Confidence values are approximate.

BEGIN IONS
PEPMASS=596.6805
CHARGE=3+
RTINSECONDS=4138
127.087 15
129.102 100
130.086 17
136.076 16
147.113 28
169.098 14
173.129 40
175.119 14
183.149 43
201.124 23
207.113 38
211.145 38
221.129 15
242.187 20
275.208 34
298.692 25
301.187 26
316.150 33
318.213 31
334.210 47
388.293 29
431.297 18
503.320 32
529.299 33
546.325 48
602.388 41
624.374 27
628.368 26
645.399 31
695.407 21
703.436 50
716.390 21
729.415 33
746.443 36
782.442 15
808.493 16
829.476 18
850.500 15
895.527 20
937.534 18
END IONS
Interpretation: IPLKDGIASFTVDIK[Carbamyl]K (very likely, 85%)
Mods: carbamylation on K15; Chemical formula: C82H138N20O24; Monoisotopic mass: 1787.0193 Da; Precursor mass error: +0.2 ppm; Intensity explained: 59%; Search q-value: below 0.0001; Source protein: Macroglobulin domain-containing protein (DPMN_128610, A0A9D4JVX0); Residues: 143-158; Taxon: Dreissena polymorpha; Observed mass: 1787.020 Da
Fragment assignments:
147.113  y1
318.213  y2
431.297  y3
546.325  y4
645.399  y5
746.443  y6
211.145  b2
624.374  b6
808.493  b8
895.527  b9
129.102  y1-H2O
130.086  y1-NH3
301.187  y2-NH3
529.299  y4-NH3
628.368  y5-NH3
729.415  y6-NH3
183.149  a2
173.129  int TV-CO
201.124  int TV
242.187  int LK
316.150  int TVD

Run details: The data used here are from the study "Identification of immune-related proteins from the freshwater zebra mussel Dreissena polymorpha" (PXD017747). The biological material was derived from Dreissena polymorpha. Proteolysis was carried out with trypsin. The mass spectrometer used for acquisition was Q Exactive HF.